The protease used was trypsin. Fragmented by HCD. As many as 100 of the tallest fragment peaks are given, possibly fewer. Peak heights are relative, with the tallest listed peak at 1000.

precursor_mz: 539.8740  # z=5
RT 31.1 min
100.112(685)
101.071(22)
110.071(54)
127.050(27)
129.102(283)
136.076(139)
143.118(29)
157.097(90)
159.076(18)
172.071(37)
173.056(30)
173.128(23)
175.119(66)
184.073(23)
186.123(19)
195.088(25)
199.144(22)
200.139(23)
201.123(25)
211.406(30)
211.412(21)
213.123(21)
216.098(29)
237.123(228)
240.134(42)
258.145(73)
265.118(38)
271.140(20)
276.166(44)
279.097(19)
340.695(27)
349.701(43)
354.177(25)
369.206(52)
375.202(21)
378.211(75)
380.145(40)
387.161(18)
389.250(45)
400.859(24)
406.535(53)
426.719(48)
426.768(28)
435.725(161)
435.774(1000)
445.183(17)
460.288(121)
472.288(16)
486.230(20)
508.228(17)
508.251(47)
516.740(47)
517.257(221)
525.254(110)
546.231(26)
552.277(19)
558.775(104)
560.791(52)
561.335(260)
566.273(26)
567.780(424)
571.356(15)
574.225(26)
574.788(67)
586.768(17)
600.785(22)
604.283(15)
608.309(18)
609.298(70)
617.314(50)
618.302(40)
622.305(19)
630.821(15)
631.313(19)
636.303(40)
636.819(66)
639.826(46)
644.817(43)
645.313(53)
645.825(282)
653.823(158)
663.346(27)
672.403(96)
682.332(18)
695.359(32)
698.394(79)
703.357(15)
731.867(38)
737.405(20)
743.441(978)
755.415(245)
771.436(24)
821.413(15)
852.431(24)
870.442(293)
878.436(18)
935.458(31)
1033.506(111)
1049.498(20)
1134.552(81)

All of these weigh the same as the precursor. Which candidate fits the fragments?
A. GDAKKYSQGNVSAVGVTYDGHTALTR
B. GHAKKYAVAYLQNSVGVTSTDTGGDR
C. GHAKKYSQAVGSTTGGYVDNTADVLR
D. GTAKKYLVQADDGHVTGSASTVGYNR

A fits best. How many b and y ions match? 29 for A, 2 for B, 3 for C and 6 for D.

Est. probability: 0.99
Identified fragments:
101.07 → immonium Q
110.07 → immonium H
129.10 → internal-VG-CO
136.08 → immonium Y
157.10 → internal-VG
159.08 → internal-SA
172.07 → internal-GN
173.06 → b2
173.13 → internal-VT-CO
175.12 → y1
186.12 → y3-H2O++
195.09 → internal-GH
200.14 → internal-AK
201.12 → internal-VT
216.10 → a3
237.12 → internal-TY-CO
240.13 → internal-VSA-H2O
258.15 → internal-VSA
265.12 → internal-TY
271.14 → internal-GNV
276.17 → y2
279.10 → internal-YD
340.70 → y6-H2O++
349.70 → y6++
354.18 → b4-H2O
369.21 → y7-H2O++
378.21 → y7++
380.15 → internal-TYD
387.16 → internal-SQGN
389.25 → y3
426.72 → y8-H2O++
435.73 → y8++
460.29 → y4
508.25 → y9-H2O++
516.74 → b10-NH3++
517.26 → y9++
525.25 → b10++
558.78 → y10-H2O++
561.34 → y5
566.27 → b11-NH3++
567.78 → y10++
574.79 → b11++
608.31 → y11-H2O++
617.31 → y11++
618.30 → b12++
636.82 → y12-H2O++
644.82 → b13-H2O++
645.31 → b13-NH3++
645.83 → y12++
653.82 → b13++
663.35 → b6
695.36 → y13++
698.39 → y6
703.36 → b14++
731.87 → b15++
737.41 → y7-H2O
755.42 → y7
852.43 → y8-H2O
870.44 → y8
878.44 → b8
935.46 → b9
1033.51 → y9
1049.50 → b10
1134.55 → y10